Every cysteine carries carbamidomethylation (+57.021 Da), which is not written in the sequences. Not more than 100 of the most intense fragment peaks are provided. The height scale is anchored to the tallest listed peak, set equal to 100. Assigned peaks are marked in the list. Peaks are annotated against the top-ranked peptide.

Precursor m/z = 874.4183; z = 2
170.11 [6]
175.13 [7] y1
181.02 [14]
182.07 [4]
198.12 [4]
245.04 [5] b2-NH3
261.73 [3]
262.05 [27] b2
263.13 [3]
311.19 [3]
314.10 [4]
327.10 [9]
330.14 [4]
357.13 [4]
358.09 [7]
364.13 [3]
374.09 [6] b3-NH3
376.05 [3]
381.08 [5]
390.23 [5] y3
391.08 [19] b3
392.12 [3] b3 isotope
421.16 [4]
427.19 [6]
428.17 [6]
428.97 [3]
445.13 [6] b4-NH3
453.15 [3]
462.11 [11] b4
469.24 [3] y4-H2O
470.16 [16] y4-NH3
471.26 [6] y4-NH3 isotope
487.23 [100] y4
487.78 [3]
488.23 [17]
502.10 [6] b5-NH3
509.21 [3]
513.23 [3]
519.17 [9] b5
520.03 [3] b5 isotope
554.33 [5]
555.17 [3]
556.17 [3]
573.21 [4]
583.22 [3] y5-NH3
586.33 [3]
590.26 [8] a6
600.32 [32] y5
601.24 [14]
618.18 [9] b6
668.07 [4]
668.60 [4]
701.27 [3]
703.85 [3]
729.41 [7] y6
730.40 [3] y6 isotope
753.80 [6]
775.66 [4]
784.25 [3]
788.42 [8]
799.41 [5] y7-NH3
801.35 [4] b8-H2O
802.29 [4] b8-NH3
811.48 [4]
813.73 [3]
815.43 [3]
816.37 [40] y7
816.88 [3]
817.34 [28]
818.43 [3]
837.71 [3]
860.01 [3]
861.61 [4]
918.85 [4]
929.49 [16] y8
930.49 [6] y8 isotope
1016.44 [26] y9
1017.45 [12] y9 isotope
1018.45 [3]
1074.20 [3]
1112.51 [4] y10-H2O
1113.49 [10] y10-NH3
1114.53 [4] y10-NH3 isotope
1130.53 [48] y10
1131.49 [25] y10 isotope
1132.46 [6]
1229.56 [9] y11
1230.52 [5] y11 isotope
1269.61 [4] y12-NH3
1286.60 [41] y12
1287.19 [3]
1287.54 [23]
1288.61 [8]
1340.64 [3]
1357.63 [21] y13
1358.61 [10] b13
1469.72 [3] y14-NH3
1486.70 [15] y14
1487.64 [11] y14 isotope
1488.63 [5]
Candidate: NM(ox)EAGVNSISEIPSQR
Match confidence: 99%
Molecular formula: C70H118N22O28S | Precursor mass error: +0.8 ppm | Intensity explained: 67% | Cleavages seen: 13 of 15 | Species: Trichodesmium erythraeum | Measured neutral mass: 1746.822 Da | Order not shown by the fragments: N1-M2, S14-Q15

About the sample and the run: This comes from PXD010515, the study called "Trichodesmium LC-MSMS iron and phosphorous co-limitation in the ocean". Derived from Trichodesmium erythraeum IMS101. Experimental condition: strain: IMS101. Protease for the digest: trypsin. The peptides were measured on Orbitrap Fusion. Expect fragment mass errors of up to 0.5 m/z.